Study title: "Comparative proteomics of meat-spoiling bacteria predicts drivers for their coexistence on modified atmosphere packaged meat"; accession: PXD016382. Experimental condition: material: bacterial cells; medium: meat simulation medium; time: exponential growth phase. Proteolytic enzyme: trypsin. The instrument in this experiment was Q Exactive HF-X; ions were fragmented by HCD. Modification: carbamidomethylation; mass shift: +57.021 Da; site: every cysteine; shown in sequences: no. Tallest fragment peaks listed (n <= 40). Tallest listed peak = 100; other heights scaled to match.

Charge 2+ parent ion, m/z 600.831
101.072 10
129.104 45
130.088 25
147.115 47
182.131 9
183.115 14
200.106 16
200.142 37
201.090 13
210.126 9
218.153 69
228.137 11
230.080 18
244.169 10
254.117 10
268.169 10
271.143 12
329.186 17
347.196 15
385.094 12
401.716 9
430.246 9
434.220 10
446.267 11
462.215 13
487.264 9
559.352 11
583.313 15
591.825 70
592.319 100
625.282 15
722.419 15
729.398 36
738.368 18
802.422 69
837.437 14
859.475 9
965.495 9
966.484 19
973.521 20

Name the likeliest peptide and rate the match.
QVNHYLVEAK
Reliability: firm

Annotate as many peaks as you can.
592.319 [prec-NH3++], 591.825 [prec-H2O++], 218.153 [y2+], 147.115 [y1+], 129.104 [y1-H2O+], 200.142 [a2+], 130.088 [y1-NH3+], 973.521 [y8+], 966.484 [b8-NH3+], 738.368 [b6-NH3+], 329.186 [y3-H2O+], 625.282 [b5-NH3+], 347.196 [y3+], 722.419 [y6+], 837.437 [b7-NH3+], 462.215 [b4-NH3+], 201.090 [int EA], 446.267 [y4+], 559.352 [y5+], 228.137 [b2+], 101.072 [a1+], 965.495 [b8-H2O+], 859.475 [y7+], 430.246 [y7++], 487.264 [y8++], 210.126 [b2-H2O+]

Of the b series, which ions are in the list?
b2.